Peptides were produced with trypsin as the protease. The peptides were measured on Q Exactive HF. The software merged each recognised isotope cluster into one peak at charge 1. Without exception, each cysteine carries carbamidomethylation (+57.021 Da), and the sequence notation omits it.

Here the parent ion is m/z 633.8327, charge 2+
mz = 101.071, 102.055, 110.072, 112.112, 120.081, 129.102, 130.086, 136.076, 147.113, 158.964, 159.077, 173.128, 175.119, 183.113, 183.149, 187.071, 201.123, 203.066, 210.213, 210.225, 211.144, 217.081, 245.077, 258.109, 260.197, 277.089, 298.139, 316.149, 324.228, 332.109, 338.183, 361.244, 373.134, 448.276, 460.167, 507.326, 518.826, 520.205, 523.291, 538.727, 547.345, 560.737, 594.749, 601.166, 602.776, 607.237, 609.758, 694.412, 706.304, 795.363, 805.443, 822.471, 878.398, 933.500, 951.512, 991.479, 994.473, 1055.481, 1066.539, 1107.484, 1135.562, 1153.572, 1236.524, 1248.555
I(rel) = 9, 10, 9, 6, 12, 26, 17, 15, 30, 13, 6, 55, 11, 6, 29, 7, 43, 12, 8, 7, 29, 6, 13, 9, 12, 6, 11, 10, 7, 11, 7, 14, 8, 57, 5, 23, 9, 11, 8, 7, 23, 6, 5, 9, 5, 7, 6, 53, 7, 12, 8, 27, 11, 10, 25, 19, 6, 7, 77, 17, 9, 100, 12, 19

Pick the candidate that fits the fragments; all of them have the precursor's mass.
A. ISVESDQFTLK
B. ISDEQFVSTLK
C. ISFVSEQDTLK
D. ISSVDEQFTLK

The answer is ISDEQFVSTLK, option B. Ion types: b and y; matched: 6 for A, 12 for B, 6 for C and 6 for D.

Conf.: 99%
Explained peaks:
y1 +K: 147.113
y2 +L: 260.197
y3 +T: 361.244
y4 +S: 448.276
y5 +V: 547.345
y6 +F: 694.412
y7 +Q: 822.471
y8 +E: 951.512
y9 +D: 1066.539
y10 +S: 1153.572
b2 +IS: 201.123
b3 +D: 316.149
y1-18: 129.102
y1-17: 130.086
y7-17: 805.443
y8-18: 933.500
y10-18: 1135.562
b2-18: 183.113
b3-18: 298.139
a2: 173.128
int SD: 203.066
int DE-28: 217.081
int DE: 245.077
int EQ: 258.109
int SDE: 332.109
int DEQ: 373.134
int SDEQ: 460.167
int DEQF: 520.205
imm. Q: 101.071
imm. E: 102.055
imm. F: 120.081